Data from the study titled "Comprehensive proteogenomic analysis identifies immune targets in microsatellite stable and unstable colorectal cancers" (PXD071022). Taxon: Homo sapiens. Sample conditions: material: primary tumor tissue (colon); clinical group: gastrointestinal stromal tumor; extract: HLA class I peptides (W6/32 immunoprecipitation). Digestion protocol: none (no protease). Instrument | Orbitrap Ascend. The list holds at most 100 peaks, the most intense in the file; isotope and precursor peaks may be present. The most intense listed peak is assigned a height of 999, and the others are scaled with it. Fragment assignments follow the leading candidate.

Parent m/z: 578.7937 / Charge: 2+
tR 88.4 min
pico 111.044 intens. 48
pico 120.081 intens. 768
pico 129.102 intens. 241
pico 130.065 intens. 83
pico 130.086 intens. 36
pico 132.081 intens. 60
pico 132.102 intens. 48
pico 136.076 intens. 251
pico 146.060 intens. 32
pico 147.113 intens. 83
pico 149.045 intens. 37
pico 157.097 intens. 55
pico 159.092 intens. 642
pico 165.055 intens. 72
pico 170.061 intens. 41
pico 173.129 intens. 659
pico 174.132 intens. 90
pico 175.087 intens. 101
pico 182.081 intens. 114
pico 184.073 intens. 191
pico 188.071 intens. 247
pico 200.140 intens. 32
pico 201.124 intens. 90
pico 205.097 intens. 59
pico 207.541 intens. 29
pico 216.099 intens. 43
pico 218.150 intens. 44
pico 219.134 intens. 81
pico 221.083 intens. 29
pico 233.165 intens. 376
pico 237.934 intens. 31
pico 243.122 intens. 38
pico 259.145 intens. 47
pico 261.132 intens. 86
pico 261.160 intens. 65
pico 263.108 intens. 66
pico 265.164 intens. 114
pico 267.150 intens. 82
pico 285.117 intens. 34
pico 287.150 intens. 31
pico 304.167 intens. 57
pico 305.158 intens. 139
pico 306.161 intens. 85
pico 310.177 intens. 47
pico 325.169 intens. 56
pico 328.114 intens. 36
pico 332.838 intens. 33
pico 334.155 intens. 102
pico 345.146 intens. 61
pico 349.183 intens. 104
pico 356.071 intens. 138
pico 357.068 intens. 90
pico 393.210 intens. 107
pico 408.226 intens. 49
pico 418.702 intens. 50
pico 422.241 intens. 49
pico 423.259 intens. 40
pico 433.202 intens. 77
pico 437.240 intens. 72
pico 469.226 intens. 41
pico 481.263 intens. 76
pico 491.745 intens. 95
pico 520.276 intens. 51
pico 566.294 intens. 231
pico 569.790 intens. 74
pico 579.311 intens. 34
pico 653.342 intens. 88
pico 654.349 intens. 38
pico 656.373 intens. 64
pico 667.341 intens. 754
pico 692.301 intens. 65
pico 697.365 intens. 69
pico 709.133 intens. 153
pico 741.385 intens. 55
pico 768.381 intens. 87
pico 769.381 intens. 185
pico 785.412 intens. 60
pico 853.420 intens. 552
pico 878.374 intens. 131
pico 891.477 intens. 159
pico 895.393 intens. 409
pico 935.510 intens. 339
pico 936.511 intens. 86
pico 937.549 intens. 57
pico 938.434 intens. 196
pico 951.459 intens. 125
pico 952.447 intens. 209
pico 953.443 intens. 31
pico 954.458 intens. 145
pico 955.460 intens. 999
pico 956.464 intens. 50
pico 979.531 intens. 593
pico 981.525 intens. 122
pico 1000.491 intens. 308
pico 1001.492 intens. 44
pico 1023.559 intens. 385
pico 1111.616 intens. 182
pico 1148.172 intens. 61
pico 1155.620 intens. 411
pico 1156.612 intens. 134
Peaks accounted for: {"147.113": "y1", "218.150": "y2", "422.241": "y4", "566.294": "y6", "667.341": "y7", "853.420": "y8", "1000.491": "y9", "157.097": "b2", "304.167": "b3", "130.086": "y1-17", "200.140": "y2-18", "201.124": "y2-17", "325.169": "y7-18^2", "418.702": "y8-17^2", "491.745": "y9-18^2", "129.102": "a2", "569.790": "p-18^2", "120.081": "immonium F", "159.092": "immonium W", "1001.492": "y9 M+1"}
ID: GVFWTGSGFAK
Estimated probability: 0.99
Modified residues: none
Monoisotopic mass: 1155.5713 Da
Precursor error: +1.3 ppm
Backbone bonds with an ion: 7 of 10
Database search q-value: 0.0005
Source protein: Signal peptide peptidase-like 2B (SPPL2B, Q8TCT7)
Protein's organism: Homo sapiens
Observed mass: 1155.573 Da
Order not fixed by the main ion series: G1-V2, G6-S7, G8-F9